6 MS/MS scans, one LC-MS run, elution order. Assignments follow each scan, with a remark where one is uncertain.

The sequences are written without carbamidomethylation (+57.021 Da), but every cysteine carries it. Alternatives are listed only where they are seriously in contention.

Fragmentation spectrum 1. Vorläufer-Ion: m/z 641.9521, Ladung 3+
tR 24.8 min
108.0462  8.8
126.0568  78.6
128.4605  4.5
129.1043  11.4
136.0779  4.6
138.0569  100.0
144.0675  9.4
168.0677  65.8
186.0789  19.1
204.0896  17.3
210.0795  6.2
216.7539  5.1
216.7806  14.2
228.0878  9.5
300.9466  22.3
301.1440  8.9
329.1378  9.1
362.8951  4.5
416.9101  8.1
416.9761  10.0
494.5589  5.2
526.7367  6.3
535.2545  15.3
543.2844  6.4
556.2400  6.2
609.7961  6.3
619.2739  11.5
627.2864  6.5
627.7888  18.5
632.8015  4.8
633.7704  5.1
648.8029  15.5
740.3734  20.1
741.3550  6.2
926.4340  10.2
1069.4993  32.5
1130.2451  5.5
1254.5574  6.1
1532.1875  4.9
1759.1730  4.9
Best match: unassigned

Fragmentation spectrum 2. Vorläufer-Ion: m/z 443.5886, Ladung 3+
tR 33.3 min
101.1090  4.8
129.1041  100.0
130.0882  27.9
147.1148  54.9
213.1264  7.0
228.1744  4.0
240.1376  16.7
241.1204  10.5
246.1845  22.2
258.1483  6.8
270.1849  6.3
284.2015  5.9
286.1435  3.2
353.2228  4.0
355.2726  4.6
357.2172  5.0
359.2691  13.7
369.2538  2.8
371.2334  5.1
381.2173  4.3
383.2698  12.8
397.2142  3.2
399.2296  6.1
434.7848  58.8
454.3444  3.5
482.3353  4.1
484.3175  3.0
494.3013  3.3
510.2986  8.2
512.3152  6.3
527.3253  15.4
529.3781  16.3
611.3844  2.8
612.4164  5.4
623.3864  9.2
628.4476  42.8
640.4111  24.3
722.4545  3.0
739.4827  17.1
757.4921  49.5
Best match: no confident match

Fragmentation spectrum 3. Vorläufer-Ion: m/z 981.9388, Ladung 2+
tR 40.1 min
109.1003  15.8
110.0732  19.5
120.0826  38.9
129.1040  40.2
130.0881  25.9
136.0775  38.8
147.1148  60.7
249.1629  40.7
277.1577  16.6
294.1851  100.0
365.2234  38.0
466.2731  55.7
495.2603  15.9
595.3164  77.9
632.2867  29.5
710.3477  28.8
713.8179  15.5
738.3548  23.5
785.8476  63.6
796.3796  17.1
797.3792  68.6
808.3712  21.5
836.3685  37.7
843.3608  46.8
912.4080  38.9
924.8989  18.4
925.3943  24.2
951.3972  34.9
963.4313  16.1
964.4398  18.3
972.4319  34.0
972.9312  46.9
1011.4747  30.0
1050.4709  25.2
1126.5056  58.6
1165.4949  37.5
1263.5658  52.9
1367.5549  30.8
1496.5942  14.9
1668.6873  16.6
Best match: no reliable match

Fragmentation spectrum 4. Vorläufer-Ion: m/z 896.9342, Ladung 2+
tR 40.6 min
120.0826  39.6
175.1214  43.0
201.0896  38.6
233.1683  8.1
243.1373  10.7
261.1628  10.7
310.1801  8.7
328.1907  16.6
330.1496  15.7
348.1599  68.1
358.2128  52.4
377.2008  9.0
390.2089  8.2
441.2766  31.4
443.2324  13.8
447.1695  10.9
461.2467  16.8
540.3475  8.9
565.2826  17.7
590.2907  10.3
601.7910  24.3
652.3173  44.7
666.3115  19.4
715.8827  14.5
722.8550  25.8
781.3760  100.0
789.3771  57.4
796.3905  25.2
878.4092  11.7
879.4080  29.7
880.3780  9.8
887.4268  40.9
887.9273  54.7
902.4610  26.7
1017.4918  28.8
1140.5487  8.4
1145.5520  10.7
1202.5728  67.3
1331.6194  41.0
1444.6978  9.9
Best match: no confident match

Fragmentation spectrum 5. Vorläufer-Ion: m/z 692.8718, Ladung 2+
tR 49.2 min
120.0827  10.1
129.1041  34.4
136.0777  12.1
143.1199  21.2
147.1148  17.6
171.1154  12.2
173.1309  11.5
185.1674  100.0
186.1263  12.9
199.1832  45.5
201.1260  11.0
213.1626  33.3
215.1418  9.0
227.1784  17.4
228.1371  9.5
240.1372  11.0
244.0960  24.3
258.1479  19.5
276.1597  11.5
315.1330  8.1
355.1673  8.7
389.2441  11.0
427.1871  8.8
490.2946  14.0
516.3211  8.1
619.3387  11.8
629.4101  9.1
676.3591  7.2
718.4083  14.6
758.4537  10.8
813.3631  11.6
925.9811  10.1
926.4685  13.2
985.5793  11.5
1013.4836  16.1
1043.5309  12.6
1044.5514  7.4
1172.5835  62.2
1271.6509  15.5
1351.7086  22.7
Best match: unknown

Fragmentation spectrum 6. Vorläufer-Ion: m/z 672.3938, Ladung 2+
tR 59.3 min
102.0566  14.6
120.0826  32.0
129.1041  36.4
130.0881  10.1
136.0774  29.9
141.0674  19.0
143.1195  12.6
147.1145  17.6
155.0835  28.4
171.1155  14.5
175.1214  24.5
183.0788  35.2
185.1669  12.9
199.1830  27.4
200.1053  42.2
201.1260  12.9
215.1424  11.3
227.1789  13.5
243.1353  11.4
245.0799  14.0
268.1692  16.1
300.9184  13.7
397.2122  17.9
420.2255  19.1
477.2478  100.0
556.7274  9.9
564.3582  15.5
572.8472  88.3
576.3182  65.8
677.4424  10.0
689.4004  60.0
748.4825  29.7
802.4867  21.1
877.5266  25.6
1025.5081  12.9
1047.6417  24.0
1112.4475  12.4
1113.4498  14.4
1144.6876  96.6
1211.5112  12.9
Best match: not identified

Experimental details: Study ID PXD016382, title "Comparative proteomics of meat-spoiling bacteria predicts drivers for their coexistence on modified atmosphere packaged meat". Sample conditions: material: bacterial cells; medium: meat simulation medium; time: exponential growth phase. Digestion: trypsin. These are HCD spectra acquired on Q Exactive HF-X.